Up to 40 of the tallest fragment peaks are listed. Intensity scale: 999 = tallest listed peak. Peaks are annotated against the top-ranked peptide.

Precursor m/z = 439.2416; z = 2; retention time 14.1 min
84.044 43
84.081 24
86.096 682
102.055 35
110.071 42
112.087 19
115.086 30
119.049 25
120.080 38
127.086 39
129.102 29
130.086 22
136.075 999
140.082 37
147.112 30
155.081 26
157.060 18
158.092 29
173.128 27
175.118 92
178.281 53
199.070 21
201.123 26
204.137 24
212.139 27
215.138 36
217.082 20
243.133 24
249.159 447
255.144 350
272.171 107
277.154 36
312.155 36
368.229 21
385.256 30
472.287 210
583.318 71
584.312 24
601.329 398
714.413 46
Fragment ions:
  84.04 immonium E-H2O
  86.10 immonium L/I
  102.06 immonium E
  112.09 immonium R-NH3
  136.08 immonium Y
  158.09 y1-NH3
  173.13 int(SL-CO)
  175.12 y1
  199.07 int(ES-H2O)
  201.12 int(SL)
  215.14 int(IE-CO)
  217.08 int(ES)
  243.13 int(IE)
  249.16 a2
  255.14 y2-NH3
  272.17 y2
  277.15 b2
  368.23 y3-NH3
  385.26 y3
  472.29 y4
  583.32 y5-H2O
  601.33 y5
  714.41 y6
First choice: YIESLPR
Certainty: high, 99%
Modifications: none; Elemental formula: C40H64N10O12; Calculated mass: 876.4705 Da; Mass error: -2.1 ppm; Explained intensity: 88%; Backbone bonds with an ion: 6 of 6; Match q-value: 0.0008; Protein match: Nucleosome assembly protein 1-like 1 (NAP1L1, P55209); Protein positions: 66-72; Measured neutral mass: 876.469 Da; Peptide ends: one end was not made by the enzyme; Residues whose order the peaks leave open: none

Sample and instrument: The sample was obtained from Homo sapiens. Experimental condition: material: conditioned medium; strain: leader subpopulation. Proteins were proteolysed with trypsin. Fragment spectra were generated by HCD and measured on Thermo Orbitrap Fusion Lumos Tribrid.